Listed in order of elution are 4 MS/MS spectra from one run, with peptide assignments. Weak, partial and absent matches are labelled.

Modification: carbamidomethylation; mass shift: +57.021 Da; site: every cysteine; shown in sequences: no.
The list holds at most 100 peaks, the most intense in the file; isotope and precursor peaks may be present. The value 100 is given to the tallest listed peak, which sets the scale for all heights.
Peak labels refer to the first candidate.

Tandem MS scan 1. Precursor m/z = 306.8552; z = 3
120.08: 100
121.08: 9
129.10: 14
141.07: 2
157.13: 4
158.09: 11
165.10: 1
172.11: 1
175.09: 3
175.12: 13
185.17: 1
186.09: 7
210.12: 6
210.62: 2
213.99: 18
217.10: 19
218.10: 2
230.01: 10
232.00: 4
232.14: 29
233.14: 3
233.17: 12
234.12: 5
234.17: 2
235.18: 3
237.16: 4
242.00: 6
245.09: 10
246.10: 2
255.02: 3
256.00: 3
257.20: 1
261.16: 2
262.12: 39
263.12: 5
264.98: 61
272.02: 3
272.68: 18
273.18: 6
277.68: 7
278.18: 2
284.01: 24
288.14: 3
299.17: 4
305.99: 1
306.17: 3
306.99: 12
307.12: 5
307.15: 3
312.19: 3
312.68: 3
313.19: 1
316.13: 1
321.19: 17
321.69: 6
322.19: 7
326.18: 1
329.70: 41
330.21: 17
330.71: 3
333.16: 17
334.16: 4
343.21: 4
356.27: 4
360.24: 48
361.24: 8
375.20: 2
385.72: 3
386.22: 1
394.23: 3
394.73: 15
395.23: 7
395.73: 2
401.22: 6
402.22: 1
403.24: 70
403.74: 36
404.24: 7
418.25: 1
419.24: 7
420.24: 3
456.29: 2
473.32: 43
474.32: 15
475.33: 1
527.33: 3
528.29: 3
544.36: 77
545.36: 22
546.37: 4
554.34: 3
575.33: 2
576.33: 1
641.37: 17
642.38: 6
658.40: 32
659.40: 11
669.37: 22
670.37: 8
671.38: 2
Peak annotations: 175.12 (y1), 232.14 (y2), 360.24 (y3), 473.32 (y4), 237.16 (y4 2+), 544.36 (y5), 272.68 (y5 2+), 658.40 (y6), 329.70 (y6 2+), 403.24 (y7 2+), 261.16 (b2), 375.20 (b3), 158.09 (y1-NH3), 343.21 (y3-NH3), 172.11 (y3-NH3 2+), 456.29 (y4-NH3), 527.33 (y5-NH3), 641.37 (y6-NH3), 321.19 (y6-NH3 2+), 394.73 (y7-NH3 2+), 233.17 (a2), 186.09 (NA internal), 234.12 (FN-CO internal), 262.12 (FN internal), 299.17 (NAI internal), 333.16 (FNA internal), 120.08 (F immonium), 121.08 (F immonium 13C), 233.14 (y2 13C), 234.17 (a2 13C), 263.12 (FN internal 13C), 273.18 (y5 2+ 13C), 321.69 (y6-NH3 2+ 13C), 330.21 (y6 2+ 13C), 330.71 (y6 2+ 13C2), 334.16 (FNA internal 13C), 361.24 (y3 13C), 395.23 (y7-NH3 2+ 13C), 395.73 (y7-NH3 2+ 13C2), 403.74 (y7 2+ 13C), 404.24 (y7 2+ 13C2), 474.32 (y4 13C), 475.33 (y4 13C2), 545.36 (y5 13C), 546.37 (y5 13C2), 642.38 (y6-NH3 13C), 659.40 (y6 13C)
Peptide: LFNAIKGR (low) / LFNALKGR (low)

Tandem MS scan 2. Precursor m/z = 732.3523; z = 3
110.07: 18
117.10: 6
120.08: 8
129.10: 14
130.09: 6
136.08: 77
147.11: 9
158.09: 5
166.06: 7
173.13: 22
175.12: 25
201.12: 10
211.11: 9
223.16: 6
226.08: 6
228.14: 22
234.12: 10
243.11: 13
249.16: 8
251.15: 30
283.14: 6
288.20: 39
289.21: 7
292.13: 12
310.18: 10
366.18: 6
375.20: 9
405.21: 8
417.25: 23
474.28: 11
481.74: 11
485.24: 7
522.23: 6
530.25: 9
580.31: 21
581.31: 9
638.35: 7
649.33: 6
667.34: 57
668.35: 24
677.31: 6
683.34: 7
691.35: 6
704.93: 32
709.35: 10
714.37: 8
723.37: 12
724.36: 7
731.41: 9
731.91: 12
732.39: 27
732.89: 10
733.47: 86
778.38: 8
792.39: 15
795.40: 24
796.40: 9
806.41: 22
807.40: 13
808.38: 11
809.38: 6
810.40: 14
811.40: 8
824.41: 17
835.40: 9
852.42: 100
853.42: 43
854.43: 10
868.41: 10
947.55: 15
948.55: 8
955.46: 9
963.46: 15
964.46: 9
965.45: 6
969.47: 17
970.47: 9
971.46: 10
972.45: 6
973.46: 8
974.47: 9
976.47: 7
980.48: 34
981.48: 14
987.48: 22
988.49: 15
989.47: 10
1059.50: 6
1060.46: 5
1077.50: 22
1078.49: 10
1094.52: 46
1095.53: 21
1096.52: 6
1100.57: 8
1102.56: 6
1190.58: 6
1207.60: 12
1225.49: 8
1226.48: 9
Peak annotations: 175.12 (y1), 288.20 (y2), 417.25 (y3), 580.31 (y4), 667.34 (y5), 795.40 (y6), 852.42 (y7), 980.48 (y8), 1094.52 (y9), 1207.60 (y10), 251.15 (b2), 723.37 (b6), 824.41 (b7), 987.48 (b8), 1100.57 (b9), 158.09 (y1-NH3), 649.33 (y5-H2O), 778.38 (y6-NH3), 835.40 (y7-NH3), 963.46 (y8-NH3), 481.74 (y8-H2O 2+), 1077.50 (y9-NH3), 1190.58 (y10-NH3), 806.41 (b7-H2O), 969.47 (b8-H2O), 485.24 (b8-H2O 2+), 223.16 (a2), 228.14 (LN internal), 243.11 (NQ internal), 110.07 (H immonium), 136.08 (Y immonium), 289.21 (y2 13C), 581.31 (y4 13C), 668.35 (y5 13C), 724.36 (b6 13C), 796.40 (y6 13C), 807.40 (b7-H2O 13C), 853.42 (y7 13C), 854.43 (y7 13C2), 964.46 (y8-NH3 13C), 970.47 (b8-H2O 13C), 981.48 (y8 13C), 988.49 (b8 13C), 1095.53 (y9 13C)
Peptide: LHEETLTYLNQGQSYEIR as its M+1 isotope (fairly high)

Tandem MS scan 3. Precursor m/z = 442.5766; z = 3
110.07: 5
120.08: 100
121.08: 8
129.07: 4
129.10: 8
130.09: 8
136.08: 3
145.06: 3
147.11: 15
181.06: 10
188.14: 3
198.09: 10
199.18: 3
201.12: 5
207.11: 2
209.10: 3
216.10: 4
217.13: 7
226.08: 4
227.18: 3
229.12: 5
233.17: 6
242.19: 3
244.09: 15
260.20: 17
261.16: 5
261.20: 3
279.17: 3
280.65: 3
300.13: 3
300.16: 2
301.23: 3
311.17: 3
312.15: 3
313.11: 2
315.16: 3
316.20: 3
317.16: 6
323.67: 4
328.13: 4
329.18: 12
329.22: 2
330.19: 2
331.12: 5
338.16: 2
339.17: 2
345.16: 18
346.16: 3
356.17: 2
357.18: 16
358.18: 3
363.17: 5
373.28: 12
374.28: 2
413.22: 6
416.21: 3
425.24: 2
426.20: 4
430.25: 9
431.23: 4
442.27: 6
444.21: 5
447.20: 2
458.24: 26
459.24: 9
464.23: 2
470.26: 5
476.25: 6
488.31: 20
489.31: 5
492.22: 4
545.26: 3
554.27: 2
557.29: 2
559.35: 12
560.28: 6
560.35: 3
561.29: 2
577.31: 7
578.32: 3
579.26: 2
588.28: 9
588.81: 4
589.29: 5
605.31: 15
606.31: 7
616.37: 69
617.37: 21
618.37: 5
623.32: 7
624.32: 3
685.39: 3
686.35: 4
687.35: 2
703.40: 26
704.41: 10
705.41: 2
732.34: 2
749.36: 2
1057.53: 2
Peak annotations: 147.11 (y1), 260.20 (y2), 373.28 (y3), 488.31 (y4), 559.35 (y5), 616.37 (y6), 703.40 (y7), 261.16 (b2), 476.25 (b4), 623.32 (b5), 129.10 (y1-H2O), 130.09 (y1-NH3), 242.19 (y2-H2O), 685.39 (y7-H2O), 458.24 (b4-H2O), 605.31 (b5-H2O), 749.36 (b7-H2O), 233.17 (a2), 129.07 (GA internal), 145.06 (SG internal), 198.09 (TN-H2O internal), 199.18 (LL-CO internal), 201.12 (DL-CO internal), 216.10 (TN internal), 227.18 (LL internal), 229.12 (DL internal), 244.09 (GAD internal), 300.16 (ADL internal), 331.12 (SGAD internal), 345.16 (FTN-H2O internal), 357.18 (GADL internal), 363.17 (FTN internal), 120.08 (F immonium), 121.08 (F immonium 13C), 261.20 (y2 13C), 346.16 (FTN-H2O internal 13C), 358.18 (GADL internal 13C), 374.28 (y3 13C), 459.24 (b4-H2O 13C), 489.31 (y4 13C), 560.35 (y5 13C), 606.31 (b5-H2O 13C), 617.37 (y6 13C), 618.37 (y6 13C2), 624.32 (b5 13C), 704.41 (y7 13C), 705.41 (y7 13C2)
Peptide: LFTNFSGADLLK (high)

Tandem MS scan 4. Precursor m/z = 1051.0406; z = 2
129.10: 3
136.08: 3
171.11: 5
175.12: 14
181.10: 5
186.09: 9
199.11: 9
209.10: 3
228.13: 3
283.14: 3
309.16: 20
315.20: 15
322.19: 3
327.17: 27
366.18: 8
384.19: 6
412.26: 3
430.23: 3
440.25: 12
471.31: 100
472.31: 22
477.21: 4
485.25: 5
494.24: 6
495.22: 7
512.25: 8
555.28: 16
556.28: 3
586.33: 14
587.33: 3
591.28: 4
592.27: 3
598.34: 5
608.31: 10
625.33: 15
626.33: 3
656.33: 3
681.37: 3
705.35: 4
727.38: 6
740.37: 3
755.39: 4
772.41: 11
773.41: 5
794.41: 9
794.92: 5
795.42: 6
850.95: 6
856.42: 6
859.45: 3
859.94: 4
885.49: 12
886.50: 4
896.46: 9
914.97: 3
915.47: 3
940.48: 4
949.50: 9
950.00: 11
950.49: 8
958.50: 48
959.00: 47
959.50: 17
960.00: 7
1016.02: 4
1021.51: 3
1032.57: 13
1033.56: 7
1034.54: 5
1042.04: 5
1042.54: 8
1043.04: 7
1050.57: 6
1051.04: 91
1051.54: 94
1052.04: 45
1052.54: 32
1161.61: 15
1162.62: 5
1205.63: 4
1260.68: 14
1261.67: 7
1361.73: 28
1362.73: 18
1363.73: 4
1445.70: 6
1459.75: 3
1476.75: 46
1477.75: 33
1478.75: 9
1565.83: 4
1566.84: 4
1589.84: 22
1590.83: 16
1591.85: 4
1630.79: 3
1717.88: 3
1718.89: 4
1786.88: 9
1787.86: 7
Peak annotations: 175.12 (y1), 471.31 (y4), 586.33 (y5), 772.41 (y6), 885.49 (y7), 1032.57 (y8), 1161.61 (y9), 1260.68 (y10), 1361.73 (y11), 681.37 (y11 2+), 1476.75 (y12), 1589.84 (y13), 1717.88 (y14), 859.45 (y14 2+), 958.50 (y16 2+), 186.09 (b2), 283.14 (b3), 384.19 (b4), 512.25 (b5), 625.33 (b6), 740.37 (b7), 940.48 (b9), 1630.79 (b14), 755.39 (y6-NH3), 1459.75 (y12-NH3), 850.95 (y14-NH3 2+), 949.50 (y16-H2O 2+), 366.18 (b4-H2O), 494.24 (b5-H2O), 495.22 (b5-NH3), 608.31 (b6-NH3), 1042.04 (prec-H2O 2+), 1042.54 (prec-NH3 2+), 1051.04 (prec 2+), 171.11 (PT-CO internal), 181.10 (PT-H2O internal), 199.11 (PT internal), 309.16 (PTQ-H2O internal), 327.17 (PTQ internal), 440.25 (PTQL internal), 555.28 (PTQLN[Deamidated] internal), 472.31 (y4 13C), 556.28 (PTQLN[Deamidated] internal 13C), 587.33 (y5 13C), 773.41 (y6 13C), 886.50 (y7 13C), 950.00 (y16-H2O 2+ 13C), 950.49 (y16-H2O 2+ 13C2), 959.00 (y16 2+ 13C), 959.50 (y16 2+ 13C2), 960.00 (y16 2+ 13C3), 1033.56 (y8 13C), 1043.04 (prec-NH3 2+ 13C), 1051.54 (prec 2+ 13C), 1052.04 (prec 2+ 13C2), 1052.54 (prec 2+ 13C3), 1162.62 (y9 13C), 1261.67 (y10 13C), 1362.73 (y11 13C), 1363.73 (y11 13C2), 1477.75 (y12 13C), 1478.75 (y12 13C2), 1590.83 (y13 13C), 1718.89 (y14 13C)
Peptide: ANPTQLN[Deamidated]TVEFLWDPAKR (high)

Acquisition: This one is from Homo sapiens. The peptides result from digestion with trypsin. Peptide fragmentation: HCD.